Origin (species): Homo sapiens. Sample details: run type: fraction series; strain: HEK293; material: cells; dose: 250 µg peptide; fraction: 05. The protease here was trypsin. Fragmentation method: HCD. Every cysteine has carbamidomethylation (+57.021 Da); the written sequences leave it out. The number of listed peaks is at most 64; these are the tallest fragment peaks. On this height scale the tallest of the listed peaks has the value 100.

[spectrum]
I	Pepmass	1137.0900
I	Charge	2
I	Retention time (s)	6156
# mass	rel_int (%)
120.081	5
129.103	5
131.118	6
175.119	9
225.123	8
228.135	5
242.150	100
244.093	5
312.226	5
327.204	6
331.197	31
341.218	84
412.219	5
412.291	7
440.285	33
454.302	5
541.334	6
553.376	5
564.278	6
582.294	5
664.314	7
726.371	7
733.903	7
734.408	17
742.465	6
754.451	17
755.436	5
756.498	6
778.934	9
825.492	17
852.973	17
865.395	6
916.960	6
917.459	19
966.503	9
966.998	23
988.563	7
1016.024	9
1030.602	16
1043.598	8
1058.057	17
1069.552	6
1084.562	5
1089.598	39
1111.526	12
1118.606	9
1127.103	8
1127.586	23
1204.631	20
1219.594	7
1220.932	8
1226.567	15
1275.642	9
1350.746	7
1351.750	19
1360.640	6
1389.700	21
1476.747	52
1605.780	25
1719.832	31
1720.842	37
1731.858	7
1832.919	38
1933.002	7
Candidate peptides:
1. LQVVLNESNADTYAGRPLPSK isolated at M+1 (prob. 0.90)
Modified residues: none
Calculated monoisotopic mass: 2271.1859 Da
Matched intensity: 71%
Backbone bonds with an ion: 14 of 20
Protein's organism: Homo sapiens
Peak annotations: 129.103 [y1-18], 225.123 [b2-17], 228.135 [int QV], 242.150 [b2], 244.093 [int NE], 312.226 [int VVL], 327.204 [int QVV], 331.197 [y3], 341.218 [b3], 412.291 [a4], 440.285 [b4], 541.334 [y5], 553.376 [b5], 754.451 [y7], 825.492 [y8], 916.960 [y17^2], 917.459 [y17^2 13C], 966.503 [y18^2], 966.998 [y18^2 13C], 988.563 [y9], 1016.024 [y19^2], 1089.598 [y10], 1127.586 [precursor-18^2], 1204.631 [y11], 1389.700 [y13], 1476.747 [y14], 1605.780 [y15], 1719.832 [y16], 1720.842 [y16 13C], 1731.858 [b16], 1832.919 [y17]